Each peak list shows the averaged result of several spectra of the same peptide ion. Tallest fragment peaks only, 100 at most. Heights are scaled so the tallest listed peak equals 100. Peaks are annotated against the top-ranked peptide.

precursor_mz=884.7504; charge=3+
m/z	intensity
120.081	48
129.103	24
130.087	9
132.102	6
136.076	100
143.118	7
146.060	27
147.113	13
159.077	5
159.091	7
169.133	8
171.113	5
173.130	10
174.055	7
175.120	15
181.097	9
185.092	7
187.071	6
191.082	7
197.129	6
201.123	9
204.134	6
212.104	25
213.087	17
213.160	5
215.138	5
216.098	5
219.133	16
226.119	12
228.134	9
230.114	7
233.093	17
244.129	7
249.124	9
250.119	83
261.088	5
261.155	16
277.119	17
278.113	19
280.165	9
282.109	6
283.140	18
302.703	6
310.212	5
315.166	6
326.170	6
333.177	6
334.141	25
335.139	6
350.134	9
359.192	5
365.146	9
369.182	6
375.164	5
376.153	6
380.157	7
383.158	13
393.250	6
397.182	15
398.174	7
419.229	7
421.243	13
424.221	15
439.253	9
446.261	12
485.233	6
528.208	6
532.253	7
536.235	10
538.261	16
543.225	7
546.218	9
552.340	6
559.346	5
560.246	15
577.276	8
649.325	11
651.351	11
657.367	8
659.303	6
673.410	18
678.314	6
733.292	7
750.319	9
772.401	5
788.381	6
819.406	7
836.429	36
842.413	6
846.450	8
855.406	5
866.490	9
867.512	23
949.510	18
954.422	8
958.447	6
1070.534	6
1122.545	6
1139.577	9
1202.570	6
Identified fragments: y1+ = 147.113 | y2+ = 261.155 | y3+ = 424.221 | y4+ = 538.261 | y5+ = 651.351 | y5++ = 326.170 | y7+ = 836.429 | y8+ = 949.510 | y9+ = 1139.577 | b2+ = 278.113 | b3+ = 375.164 | b8+ = 954.422 | y1-H2O+ = 129.103 | y1-NH3+ = 130.087 | y2-NH3+ = 244.129 | y7-NH3+ = 819.406 | y9-NH3+ = 1122.545 | b2-NH3+ = 261.088 | a2+ = 250.119 | internal PNA = 283.140 | internal YPD = 376.153 | internal PNAN = 397.182 | internal PNANY = 560.246 | internal PNANYW[Trp->Kynurenin] = 750.319 | imm Y = 136.076 | imm W = 159.091
Sequences that fit: {"NYPDSTYLPNANYW[Trp->Kynurenin]LGQLNYNK": "firm"}
Mods: oxidation to kynurenine on W14
Chemical formula: C121H170N30O38
Theoretical neutral mass: 2651.2292 Da
Backbone bonds with an ion: 11 of 21
Taxon: Escherichia coli
Stretches of unproven order: N1-Y2, D4-L8, P9-Y13, G16-Q17

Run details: Sample source (organism): Escherichia coli. Fragmentation method: HCD.